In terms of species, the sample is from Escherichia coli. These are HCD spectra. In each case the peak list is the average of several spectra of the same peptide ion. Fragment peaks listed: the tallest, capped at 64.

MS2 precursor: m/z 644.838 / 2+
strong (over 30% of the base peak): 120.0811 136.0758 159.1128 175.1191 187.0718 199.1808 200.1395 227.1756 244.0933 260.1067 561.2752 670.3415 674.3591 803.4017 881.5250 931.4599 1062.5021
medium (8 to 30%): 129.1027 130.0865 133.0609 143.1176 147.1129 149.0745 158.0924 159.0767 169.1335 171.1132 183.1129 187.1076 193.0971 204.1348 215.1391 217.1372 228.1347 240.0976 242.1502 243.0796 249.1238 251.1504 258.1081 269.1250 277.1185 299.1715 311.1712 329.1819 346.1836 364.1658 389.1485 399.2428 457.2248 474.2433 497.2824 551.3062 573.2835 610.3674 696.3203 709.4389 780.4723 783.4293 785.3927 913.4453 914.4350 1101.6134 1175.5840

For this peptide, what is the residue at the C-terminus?
Arginine, R.

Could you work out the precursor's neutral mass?
The m/z less the proton mass (1.00728), all multiplied by 2, is 1287.661 Da.

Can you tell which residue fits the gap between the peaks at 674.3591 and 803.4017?
Peak-to-peak difference 129.0426; matches glutamate (E), residue mass 129.0426.

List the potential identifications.
LLMQEISQGNR [0.99]

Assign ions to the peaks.
803.4017 -> y7, 199.1808 -> a2, 561.2752 -> y5, 1062.5021 -> y9, 674.3591 -> y6, 227.1756 -> b2, 931.4599 -> y8, 175.1191 -> y1, 260.1067 -> int(MQ), 914.4350 -> y8-NH3, 389.1485 -> int(MQE), 346.1836 -> y3, 474.2433 -> y4, 258.1081 -> int(QE), 329.1819 -> int(ISQ), 311.1712 -> int(ISQ-H2O), 913.4453 -> y8-H2O, 240.0976 -> int(QE-H2O), 158.0924 -> y1-NH3, 785.3927 -> y7-H2O, 1175.5840 -> y10